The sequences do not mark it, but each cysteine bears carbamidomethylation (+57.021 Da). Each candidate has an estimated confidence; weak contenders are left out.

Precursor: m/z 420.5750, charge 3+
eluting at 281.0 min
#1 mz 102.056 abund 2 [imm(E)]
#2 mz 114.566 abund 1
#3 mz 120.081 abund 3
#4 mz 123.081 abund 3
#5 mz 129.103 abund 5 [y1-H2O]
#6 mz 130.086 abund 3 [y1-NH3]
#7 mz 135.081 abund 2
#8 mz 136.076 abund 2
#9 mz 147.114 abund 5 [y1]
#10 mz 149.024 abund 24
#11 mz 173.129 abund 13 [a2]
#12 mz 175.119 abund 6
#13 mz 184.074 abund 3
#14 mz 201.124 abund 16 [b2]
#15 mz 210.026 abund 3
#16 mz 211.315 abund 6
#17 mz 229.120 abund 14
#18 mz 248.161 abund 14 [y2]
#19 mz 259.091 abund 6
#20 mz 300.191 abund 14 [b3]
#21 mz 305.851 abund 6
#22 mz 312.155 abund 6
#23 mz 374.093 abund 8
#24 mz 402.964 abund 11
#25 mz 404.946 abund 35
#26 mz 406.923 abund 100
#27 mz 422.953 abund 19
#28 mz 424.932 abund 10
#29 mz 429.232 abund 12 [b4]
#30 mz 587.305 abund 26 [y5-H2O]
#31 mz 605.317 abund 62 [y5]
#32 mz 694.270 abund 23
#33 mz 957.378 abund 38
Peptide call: SIVELIEEVTK
Posterior probability: 99%
Formula: C56H98N12O20
Precursor mass error: +0.9 ppm
Share of listed intensity explained: 34%
Bond coverage: 6 of 10

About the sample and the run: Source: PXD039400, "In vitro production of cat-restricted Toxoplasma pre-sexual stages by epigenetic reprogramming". The study covers Homo sapiens and Toxoplasma gondii RH. Digestion: trypsin. Data acquired on Q Exactive HF.